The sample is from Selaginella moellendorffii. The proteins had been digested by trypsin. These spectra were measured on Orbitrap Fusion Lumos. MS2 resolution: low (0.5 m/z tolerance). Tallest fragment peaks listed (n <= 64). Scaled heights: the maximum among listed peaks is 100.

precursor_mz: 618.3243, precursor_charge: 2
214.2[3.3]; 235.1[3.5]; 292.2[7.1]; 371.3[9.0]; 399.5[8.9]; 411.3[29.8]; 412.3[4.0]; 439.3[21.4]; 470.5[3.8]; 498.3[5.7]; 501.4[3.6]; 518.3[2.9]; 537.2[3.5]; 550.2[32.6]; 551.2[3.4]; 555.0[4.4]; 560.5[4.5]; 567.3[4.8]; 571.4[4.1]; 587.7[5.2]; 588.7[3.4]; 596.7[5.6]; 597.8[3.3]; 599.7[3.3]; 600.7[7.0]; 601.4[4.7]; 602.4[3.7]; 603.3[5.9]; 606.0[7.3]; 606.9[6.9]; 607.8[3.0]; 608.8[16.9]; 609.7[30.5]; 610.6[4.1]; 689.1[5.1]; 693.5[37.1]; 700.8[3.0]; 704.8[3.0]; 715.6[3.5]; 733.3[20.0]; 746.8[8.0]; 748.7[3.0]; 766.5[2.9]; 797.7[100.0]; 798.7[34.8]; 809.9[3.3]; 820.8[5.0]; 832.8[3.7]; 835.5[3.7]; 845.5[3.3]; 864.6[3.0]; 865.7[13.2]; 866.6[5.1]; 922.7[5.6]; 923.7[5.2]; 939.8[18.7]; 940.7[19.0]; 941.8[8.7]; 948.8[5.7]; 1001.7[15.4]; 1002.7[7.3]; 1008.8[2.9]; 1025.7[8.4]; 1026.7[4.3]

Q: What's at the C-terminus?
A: Arginine, i.e. R.

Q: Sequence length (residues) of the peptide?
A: 11 residues long.

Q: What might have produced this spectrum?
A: YAGFPETVPVR [99%]

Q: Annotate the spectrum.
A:
- 371.3: y3
- 470.5: y4
- 571.4: y5
- 797.7: y7
- 399.5: y7²⁺
- 1001.7: y9
- 235.1: b2
- 292.2: b3
- 439.3: b4
- 766.5: b7
- 865.7: b8
- 518.3: b5-H2O
- 411.3: a4
- 609.7: parent-H2O²⁺
- 798.7: y7+i
- 866.6: b8+i
- 1002.7: y9+i

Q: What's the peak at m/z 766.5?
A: m/z 766.5 is labelled b7, which refers to the first 7 residues (YAGFPET), charge 1+.